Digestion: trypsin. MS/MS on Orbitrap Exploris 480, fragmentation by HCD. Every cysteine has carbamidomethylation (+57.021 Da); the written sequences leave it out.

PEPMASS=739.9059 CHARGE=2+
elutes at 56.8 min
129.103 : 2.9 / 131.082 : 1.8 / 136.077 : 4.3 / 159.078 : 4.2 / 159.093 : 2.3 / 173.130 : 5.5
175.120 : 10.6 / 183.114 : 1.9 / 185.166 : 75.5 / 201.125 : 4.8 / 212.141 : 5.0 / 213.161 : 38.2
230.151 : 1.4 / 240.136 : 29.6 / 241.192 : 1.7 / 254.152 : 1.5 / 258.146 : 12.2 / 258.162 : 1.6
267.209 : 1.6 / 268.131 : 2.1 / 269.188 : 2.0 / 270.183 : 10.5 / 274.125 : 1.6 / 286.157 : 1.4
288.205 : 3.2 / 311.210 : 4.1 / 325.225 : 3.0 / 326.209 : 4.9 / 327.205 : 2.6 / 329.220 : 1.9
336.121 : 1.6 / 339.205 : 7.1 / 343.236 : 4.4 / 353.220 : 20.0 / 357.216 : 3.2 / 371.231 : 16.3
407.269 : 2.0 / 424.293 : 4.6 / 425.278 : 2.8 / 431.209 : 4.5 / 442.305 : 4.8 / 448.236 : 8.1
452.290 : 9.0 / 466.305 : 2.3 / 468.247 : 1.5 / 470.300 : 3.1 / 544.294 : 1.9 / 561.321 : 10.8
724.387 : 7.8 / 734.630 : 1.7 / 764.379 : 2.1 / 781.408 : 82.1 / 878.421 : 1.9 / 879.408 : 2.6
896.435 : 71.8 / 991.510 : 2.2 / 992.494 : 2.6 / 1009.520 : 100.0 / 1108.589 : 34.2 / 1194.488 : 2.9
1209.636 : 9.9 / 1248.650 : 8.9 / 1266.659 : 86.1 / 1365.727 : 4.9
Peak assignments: 175.120 [y1], 288.205 [y2], 448.236 [y3], 561.321 [y4], 724.387 [y5], 781.408 [y6], 896.435 [y7], 1009.520 [y8], 1108.589 [y9], 1209.636 [y10], 1266.659 [y11], 1365.727 [y12], 213.161 [b2], 270.183 [b3], 371.231 [b4], 470.300 [b5], 431.209 [y3-NH3], 544.294 [y4-NH3], 764.379 [y6-NH3], 879.408 [y7-NH3], 992.494 [y8-NH3], 1248.650 [y11-H2O], 353.220 [b4-H2O], 452.290 [b5-H2O], 185.166 [a2], 343.236 [a4], 442.305 [a5], 131.082 [int. GT-CO], 159.078 [int. GT], 173.130 [int. TV-CO], 183.114 [int. TV-H2O], 201.125 [int. TV], 240.136 [int. VGT-H2O], 258.146 [int. VGT], 274.125 [int. LC], 336.121 [int. N(deam)GY], 357.216 [int. VGTV], 136.077 [imm. Y]
Ranking:
- LVGTVLN(deam)GYLCLR	99%
Formula: C66H111N17O19S
Calculated monoisotopic mass: 1477.7963 Da
Error: +0.6 ppm
Measured neutral mass: 1477.797 Da